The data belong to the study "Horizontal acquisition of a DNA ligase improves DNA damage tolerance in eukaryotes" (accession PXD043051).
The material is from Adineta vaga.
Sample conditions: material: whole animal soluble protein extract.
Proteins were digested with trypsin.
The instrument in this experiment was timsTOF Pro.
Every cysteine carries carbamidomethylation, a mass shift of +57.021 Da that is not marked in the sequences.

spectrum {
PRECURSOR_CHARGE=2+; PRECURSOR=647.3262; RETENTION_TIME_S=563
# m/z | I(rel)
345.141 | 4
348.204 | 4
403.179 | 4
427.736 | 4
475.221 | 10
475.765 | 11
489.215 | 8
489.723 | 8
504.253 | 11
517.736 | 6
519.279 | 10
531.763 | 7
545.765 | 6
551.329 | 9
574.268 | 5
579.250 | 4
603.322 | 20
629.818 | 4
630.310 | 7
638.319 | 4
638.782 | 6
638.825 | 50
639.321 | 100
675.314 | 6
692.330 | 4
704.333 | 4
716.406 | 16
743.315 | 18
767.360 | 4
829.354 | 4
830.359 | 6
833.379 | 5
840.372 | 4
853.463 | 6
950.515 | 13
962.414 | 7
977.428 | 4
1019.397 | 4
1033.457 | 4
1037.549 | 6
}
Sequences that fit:
  MRDPNEPHIGK | fairly confident, 90%
Monoisotopic mass: 1292.6296 Da
Mass error: +6.4 ppm
Explained intensity: 15%
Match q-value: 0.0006
Observed mass: 1292.638 Da
Stretches of unproven order: M1-D3, P4-E6
Ions assigned: 403.179 is b(3); 489.215 is b(8)^2+; 545.765 is b(9)^2+; 551.329 is y(5); 574.268 is b(10)^2+; 638.319 is parent-18^2+; 743.315 is b(6); 840.372 is b(7); 977.428 is b(8)
Probable second peptide in the scan: QESPHLVSNGAR/2 at m/z 647.83, with 345.141 is b(3); 504.253 is y(5); 579.250 is b(5); 603.322 is y(6); 716.406 is y(7); 853.463 is y(8); 950.515 is y(9); 1037.549 is y(10)